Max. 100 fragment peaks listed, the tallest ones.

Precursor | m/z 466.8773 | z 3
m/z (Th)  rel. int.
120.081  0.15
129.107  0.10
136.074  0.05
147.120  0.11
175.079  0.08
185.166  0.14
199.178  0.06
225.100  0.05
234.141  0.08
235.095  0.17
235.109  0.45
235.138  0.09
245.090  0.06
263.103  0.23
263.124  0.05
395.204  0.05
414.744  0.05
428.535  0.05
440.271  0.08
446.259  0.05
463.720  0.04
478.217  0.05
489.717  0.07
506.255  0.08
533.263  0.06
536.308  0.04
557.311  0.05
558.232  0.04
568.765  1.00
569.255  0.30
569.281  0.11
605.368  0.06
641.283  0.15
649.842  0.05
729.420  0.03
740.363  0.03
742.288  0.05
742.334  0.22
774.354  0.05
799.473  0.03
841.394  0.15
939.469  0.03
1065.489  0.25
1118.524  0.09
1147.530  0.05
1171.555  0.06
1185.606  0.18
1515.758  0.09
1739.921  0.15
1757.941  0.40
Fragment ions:
568.765 y10++
235.109 a2
1065.489 y9
263.103 b2
742.334 y6
641.283 y5
120.081 immonium F
841.394 y7
1118.524 y10-H2O
234.141 y2
245.090 b2-H2O
136.074 immonium Y
428.535 y11+++
478.217 y4
395.204 int(ASHV)
225.100 int(SH)
558.232 b5
Suggested sequence: DFASHVTYDESK
Confidence: 0.99
Competing matches: none
Chemical formula: C61H87N15O23
Monoisotopic mass: 1397.6099 Da
Cleavages seen: 8 of 11
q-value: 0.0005
Organism: Opisthorchis viverrini
Measured neutral mass: 1397.610 Da

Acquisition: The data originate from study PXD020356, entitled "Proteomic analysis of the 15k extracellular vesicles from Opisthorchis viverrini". Organism: Opisthorchis viverrini. Sample conditions: material: extracellular vesicles pelleting at 15,000 g (microvesicles); extract: EV cargo (luminal) proteins. Enzymatic digestion was performed using trypsin. Analysis was carried out on TripleTOF 6600.